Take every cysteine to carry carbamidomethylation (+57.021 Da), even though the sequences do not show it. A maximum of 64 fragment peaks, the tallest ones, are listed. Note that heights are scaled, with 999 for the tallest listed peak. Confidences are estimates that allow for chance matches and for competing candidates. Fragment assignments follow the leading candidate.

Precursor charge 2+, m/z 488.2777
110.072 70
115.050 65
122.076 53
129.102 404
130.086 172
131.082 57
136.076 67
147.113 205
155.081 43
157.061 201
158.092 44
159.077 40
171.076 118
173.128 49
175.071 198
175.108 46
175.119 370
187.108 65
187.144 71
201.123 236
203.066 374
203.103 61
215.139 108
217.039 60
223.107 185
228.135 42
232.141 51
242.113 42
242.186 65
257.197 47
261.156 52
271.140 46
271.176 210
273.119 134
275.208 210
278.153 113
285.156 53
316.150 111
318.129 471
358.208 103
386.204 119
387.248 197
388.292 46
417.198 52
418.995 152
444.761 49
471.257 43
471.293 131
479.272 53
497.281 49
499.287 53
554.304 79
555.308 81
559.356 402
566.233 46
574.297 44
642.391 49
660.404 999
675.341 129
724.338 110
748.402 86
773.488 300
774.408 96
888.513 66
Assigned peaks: 147.11 (y1 +K); 275.21 (y2 +K); 388.29 (y3 +I); 559.36 (y5 +GN); 660.40 (y6 +T); 773.49 (y7 +I); 387.25 (y7 2+); 888.51 (y8 +D); 444.76 (y8 2+); 203.07 (b2 +SD); 316.15 (b3 +I); 417.20 (b4 +T); 129.10 (y1-H2O); 130.09 (y1-NH3); 257.20 (y2-H2O); 642.39 (y6-H2O); 175.07 (a2); 479.27 (p-H2O 2+); 131.08 (int. TG-CO); 159.08 (int. TG); 187.14 (int. IT-CO); 215.14 (int. IT); 228.14 (int. NI); 242.19 (int. IK); 273.12 (int. TGN); 285.16 (int. GNI); 386.20 (int. ITGN)
What it could be:
1) SDITGNIKK (confidence 0.99)
Mods: none; Precursor mass error: +1.2 ppm; Explained intensity: 54%; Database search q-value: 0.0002; Protein: Probable het-c2 protein (A0A0F7SK21); Species: Phaffia rhodozyma

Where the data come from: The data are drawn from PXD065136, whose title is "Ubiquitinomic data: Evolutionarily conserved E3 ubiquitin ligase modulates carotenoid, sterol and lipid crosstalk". Source species: Phaffia rhodozyma. Recorded for this sample: strain: CBS 6938; genotype: wild type; material: cells; time: 12 h culture; extract: K-ε-GG ubiquitin remnant peptide enrichment. The enzyme used for digestion was trypsin. Fragment spectra were generated by HCD and measured on Q Exactive HF-X.